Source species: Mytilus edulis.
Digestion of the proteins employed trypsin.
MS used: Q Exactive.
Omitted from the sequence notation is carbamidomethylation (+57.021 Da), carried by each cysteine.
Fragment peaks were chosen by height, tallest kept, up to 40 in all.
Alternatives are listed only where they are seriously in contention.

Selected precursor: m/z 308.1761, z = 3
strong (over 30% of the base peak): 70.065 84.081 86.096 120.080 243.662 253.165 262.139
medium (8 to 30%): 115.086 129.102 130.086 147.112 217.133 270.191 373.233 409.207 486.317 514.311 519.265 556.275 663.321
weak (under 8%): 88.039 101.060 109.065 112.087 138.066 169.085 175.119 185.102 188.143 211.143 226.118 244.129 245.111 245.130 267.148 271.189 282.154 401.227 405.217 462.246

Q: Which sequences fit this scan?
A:
1. LRPFFDK (0.99)

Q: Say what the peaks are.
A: 70.07: P immonium, 120.08: F immonium, 253.17: b2-NH3, 86.10: L/I immonium, 84.08: K-NH3 immonium, 262.14: y2, 147.11: y1, 129.10: y1-H2O, 130.09: y1-NH3, 270.19: b2, 217.13: internal PF-CO, 409.21: y3, 486.32: a4, 556.28: y4, 514.31: b4, 405.22: y6^2+, 112.09: R-NH3 immonium, 401.23: internal RPF, 175.12: b3-H2O^2+, 244.13: y2-H2O, 88.04: D immonium, 245.13: internal PF, 245.11: y2-NH3